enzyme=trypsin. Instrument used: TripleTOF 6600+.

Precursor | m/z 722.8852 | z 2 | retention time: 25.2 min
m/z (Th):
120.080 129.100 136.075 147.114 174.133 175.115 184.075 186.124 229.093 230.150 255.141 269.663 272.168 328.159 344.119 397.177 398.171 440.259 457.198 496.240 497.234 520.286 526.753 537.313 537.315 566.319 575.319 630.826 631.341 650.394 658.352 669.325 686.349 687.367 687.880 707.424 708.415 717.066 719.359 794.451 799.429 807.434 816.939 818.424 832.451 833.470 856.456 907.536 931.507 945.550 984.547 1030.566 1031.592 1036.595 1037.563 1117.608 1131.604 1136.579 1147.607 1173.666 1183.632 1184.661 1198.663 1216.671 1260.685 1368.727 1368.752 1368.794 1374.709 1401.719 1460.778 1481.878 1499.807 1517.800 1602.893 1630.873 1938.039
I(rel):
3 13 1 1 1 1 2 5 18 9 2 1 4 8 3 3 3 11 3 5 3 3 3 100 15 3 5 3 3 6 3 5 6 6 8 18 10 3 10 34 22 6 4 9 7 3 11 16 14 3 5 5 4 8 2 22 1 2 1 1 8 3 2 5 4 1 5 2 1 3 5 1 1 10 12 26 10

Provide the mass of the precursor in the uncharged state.
The m/z less the proton mass (1.00728), all multiplied by 2, is 1443.756 Da.

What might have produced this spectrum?
1. NNVSVLVDQLSEK (near certain)

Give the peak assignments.
y1-H2O at 129.100, y1 at 147.114, b2 at 229.093, b3 at 328.159, b4-H2O at 397.177, b4-NH3 at 398.171, b5-NH3 at 497.234, b7-H2O at 708.415, y6 at 719.359, y7 at 818.424, y8 at 931.507, y9 at 1030.566, y10 at 1117.608, y11-H2O at 1198.663, y11 at 1216.671

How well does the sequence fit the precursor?
theoretical_mz=722.8857; error=-0.7 ppm.

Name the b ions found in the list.
b2 and b3.

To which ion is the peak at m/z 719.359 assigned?
The ion y6 gives the peak at m/z 719.359; it corresponds to the last 6 residues (DQLSEK), charge 1+.

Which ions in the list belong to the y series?
y1, y6, y7, y8, y9, y10 and y11.